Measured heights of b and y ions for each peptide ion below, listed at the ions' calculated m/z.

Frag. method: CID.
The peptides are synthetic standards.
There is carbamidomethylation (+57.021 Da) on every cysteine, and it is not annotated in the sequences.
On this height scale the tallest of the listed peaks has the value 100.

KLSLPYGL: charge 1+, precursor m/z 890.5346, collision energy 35
352.187=4 <y3>
442.302=54 <b4>
449.239=100 <y4>
539.355=3 <b5>
562.324=22 <y5>
649.356=4 <y6>
702.419=18 <b6>
759.440=21 <b7>
762.440=7 <y7>

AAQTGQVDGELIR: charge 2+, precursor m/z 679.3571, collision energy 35
271.140=9 <b3>
288.203=9 <y2>
372.188=22 <b4>
401.287=41 <y3>
429.209=19 <b5>
493.767=6 <y9 2+>
530.330=6 <y4>
544.291=19 <y10 2+>
557.268=38 <b6>
587.351=50 <y5>
608.320=97 <y11 2+>
643.839=25 <y12 2+>
656.336=91 <b7>
702.378=100 <y6>
771.363=25 <b8>
801.446=69 <y7>
828.385=9 <b9>
929.505=72 <y8>
957.427=16 <b10>
986.527=75 <y9>
1070.511=25 <b11>
1087.574=88 <y10>
1183.595=38 <b12>

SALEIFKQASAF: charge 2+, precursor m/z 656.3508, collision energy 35
237.123=12 <y2>
272.160=4 <b3>
324.155=13 <y3>
395.193=6 <y4>
401.203=15 <b4>
456.253=4 <y8 2+>
459.258=2 <b8 2+>
494.777=8 <b9 2+>
514.287=27 <b5>
520.774=15 <y9 2+>
523.251=12 <y5>
538.293=37 <b10 2+>
573.811=83 <b11 2+>
577.316=15 <y10 2+>
612.835=23 <y11 2+>
651.346=2 <y6>
661.356=8 <b6>
789.451=12 <b7>
798.414=100 <y7>
911.499=71 <y8>
917.509=15 <b8>
988.546=56 <b9>
1040.541=10 <y9>
1075.578=46 <b10>
1146.615=17 <b11>

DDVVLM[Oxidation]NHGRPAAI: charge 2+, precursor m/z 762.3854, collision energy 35
330.130=24 <b3>
371.229=28 <y4>
429.198=16 <b4>
491.748=8 <y9 2+>
527.330=12 <y5>
542.282=8 <b5>
548.290=36 <y10 2+>
577.275=12 <b10 2+>
584.352=64 <y6>
597.824=32 <y11 2+>
625.801=8 <b11 2+>
647.358=68 <y12 2+>
661.320=32 <b12 2+>
689.317=4 <b6>
696.838=100 <b13 2+>
704.872=36 <y13 2+>
721.410=68 <y7>
835.453=40 <y8>
940.419=28 <b8>
982.489=36 <y9>
997.441=8 <b9>
1095.573=32 <y10>
1153.542=56 <b10>
1194.641=8 <y11>

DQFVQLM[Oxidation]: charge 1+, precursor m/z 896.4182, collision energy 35
279.137=2 <y2>
391.161=12 <b3>
407.196=19 <y3>
490.230=22 <b4>
506.264=11 <y4>
618.288=22 <b5>
653.333=14 <y5>
731.372=100 <b6>
781.391=6 <y6>

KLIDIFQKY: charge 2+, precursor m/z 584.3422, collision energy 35
182.081=7 <y1>
242.186=9 <b2>
292.194=1 <b5 2+>
293.155=5 <y4 2+>
310.176=33 <y2>
355.270=21 <b3>
438.235=7 <y3>
470.297=54 <b4>
493.805=14 <b8 2+>
520.295=2 <y8 2+>
698.387=43 <y5>
730.450=34 <b6>
813.414=33 <y6>
858.508=100 <b7>
926.498=50 <y7>
986.603=27 <b8>
1039.582=47 <y8>

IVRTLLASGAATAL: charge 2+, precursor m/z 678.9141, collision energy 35
203.139=4 <y2>
304.187=10 <y3>
369.261=10 <b3>
375.224=6 <y4>
456.287=4 <b9 2+>
470.309=4 <b4>
491.806=10 <b10 2+>
503.282=10 <y6>
527.324=19 <b11 2+>
572.838=8 <y12 2+>
577.848=88 <b12 2+>
583.393=13 <b5>
590.314=38 <y7>
613.367=100 <b13 2+>
622.372=54 <y13 2+>
661.352=35 <y8>
696.477=31 <b6>
767.514=38 <b7>
774.436=12 <y9>
854.546=42 <b8>
911.567=6 <b9>
982.604=25 <b10>
988.567=4 <y11>
1053.641=33 <b11>
1144.668=4 <y12>
1154.689=15 <b12>
1225.726=4 <b13>